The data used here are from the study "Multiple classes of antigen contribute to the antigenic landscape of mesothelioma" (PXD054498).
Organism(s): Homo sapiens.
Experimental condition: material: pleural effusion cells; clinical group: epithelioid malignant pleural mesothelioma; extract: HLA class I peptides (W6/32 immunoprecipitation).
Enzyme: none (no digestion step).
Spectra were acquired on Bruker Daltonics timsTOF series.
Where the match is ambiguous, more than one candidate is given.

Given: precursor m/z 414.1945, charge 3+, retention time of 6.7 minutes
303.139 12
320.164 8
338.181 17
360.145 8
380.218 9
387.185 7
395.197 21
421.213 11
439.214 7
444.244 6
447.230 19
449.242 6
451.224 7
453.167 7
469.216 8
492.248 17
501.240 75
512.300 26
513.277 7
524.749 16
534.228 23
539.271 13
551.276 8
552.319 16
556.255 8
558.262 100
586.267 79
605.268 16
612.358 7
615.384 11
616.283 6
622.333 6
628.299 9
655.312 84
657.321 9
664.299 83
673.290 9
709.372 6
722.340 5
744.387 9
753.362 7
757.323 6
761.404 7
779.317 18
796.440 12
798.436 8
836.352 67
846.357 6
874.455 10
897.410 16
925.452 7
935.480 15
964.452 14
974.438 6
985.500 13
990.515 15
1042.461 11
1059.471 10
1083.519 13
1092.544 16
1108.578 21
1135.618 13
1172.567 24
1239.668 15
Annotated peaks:
- 303.139: b2-NH3
- 320.164: b2
- 338.181: y2
- 395.197: y3
- 421.213: a3
- 539.271: y8^2+
- 558.262: y4
- 586.267: b4
- 655.312: y5
- 846.357: b6
- 1042.461: b8-NH3
- 1059.471: b8
Top candidate: YREHPYGRY
Posterior probability: 0.99
Competing matches: none found
PTMs: none; Chemical formula: C57H77N17O15; Calculated mass: 1239.5785 Da; Matched intensity: 32%; Bonds covered: 7 of 8; Precursor neutral mass: 1239.562 Da; Residues whose order the peaks leave open: E3-H4